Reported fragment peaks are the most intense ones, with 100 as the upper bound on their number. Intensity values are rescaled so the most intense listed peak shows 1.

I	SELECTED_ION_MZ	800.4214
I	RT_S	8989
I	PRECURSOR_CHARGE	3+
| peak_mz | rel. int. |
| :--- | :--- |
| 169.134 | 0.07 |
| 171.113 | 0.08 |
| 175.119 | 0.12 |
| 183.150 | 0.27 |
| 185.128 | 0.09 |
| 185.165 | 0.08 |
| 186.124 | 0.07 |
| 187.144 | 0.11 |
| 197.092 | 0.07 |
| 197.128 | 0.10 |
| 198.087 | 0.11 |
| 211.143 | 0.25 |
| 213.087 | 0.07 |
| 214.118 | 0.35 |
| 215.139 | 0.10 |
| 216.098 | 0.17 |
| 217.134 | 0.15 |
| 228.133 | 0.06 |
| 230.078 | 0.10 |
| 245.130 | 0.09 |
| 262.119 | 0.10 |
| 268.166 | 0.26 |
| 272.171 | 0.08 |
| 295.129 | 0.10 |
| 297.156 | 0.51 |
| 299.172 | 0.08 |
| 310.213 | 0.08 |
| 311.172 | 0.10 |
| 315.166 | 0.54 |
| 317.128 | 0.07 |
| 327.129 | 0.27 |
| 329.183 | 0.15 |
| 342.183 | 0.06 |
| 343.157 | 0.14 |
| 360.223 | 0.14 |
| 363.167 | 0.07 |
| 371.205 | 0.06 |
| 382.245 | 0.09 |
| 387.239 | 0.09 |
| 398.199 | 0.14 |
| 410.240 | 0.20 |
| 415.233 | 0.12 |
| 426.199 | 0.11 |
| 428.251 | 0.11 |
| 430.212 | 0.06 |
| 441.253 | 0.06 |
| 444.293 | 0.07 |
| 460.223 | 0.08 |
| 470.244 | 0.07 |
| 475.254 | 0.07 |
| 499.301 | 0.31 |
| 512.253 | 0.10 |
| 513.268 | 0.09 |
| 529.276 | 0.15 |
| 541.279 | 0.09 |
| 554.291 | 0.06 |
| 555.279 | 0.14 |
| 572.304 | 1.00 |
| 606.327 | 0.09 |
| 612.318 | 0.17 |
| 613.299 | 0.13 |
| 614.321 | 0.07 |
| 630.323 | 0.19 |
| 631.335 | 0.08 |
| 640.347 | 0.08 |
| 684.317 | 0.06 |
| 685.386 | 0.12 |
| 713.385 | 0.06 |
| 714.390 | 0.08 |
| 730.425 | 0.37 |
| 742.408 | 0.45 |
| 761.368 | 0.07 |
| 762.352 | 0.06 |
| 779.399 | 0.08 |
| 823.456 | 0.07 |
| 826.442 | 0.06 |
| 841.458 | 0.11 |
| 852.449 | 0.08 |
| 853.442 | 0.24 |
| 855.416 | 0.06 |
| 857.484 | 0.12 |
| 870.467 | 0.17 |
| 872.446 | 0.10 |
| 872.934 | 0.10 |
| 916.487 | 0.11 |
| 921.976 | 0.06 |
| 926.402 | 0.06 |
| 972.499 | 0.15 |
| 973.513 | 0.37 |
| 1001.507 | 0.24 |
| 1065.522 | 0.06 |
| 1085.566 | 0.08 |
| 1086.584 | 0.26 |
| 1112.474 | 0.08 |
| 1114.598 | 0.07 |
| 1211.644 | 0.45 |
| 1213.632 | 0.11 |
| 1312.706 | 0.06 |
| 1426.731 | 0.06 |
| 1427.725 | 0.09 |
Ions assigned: 360.22 -> y3, 475.25 -> y4, 572.30 -> y5, 685.39 -> y6, 742.41 -> y7, 870.47 -> y8, 1001.51 -> y9, 1114.60 -> y10, 1211.64 -> y11, 606.33 -> y11++, 1312.71 -> y12, 1426.73 -> y13, 872.45 -> y16++, 214.12 -> b2, 315.17 -> b3, 428.25 -> b4, 826.44 -> b8, 973.51 -> b9, 554.29 -> y5-H2O, 555.28 -> y5-NH3, 852.45 -> y8-H2O, 853.44 -> y8-NH3, 197.09 -> b2-NH3, 297.16 -> b3-H2O, 410.24 -> b4-H2O, 541.28 -> b5-H2O, 186.12 -> a2, 171.11 -> int GL, 183.15 -> int PL-CO, 187.14 -> int TI-CO, 197.13 -> int TI-H2O, 198.09 -> int NT-H2O, 211.14 -> int PL, 213.09 -> int PD, 215.14 -> int TI, 216.10 -> int NT, 230.08 -> int DN, 245.13 -> int IM, 262.12 -> int FN, 268.17 -> int PGL, 299.17 -> int QGL, 311.17 -> int NTI-H2O, 317.13 -> int MQG, 327.13 -> int PDN, 329.18 -> int NTI, 342.18 -> int IMP, 363.17 -> int FNT, 415.23 -> int PGLF, 426.20 -> int PDNV, 430.21 -> int LMQG, 460.22 -> int NTIM, 470.24 -> int PLMQ, 529.28 -> int PGLFN, 630.32 -> int PGLFNT, 640.35 -> int PLMQGL, 1427.73 -> y13 isotope
Top candidate: VNTIMPGLFNTPLMQGLPDNVK (confidence 0.99)
PTMs: none
Monoisotopic mass: 2398.2389 Da
Precursor mass error: +1.5 ppm
Backbone bonds with an ion: 16 of 21
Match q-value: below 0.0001
Residues whose order the peaks leave open: V1-N2, M5-P6, G7-L8, N20-K22
Probable co-eluting peptide: ALAADAPVLLMDEPFGAVDPINR, 3+, precursor 799.08. Ions: 175.12 -> y1, 185.13 -> b2, 499.30 -> y4, 513.27 -> b6, 614.32 -> y5, 1085.57 -> y10

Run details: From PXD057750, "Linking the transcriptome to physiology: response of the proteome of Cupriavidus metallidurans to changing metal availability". The analysed material came from Cupriavidus metallidurans CH34. Sample conditions: medium: Tris-buffered mineral salt medium with sodium gluconate. The protease here was trypsin. The measurements used Orbitrap Exploris 480 as the mass spectrometer and HCD for fragmentation.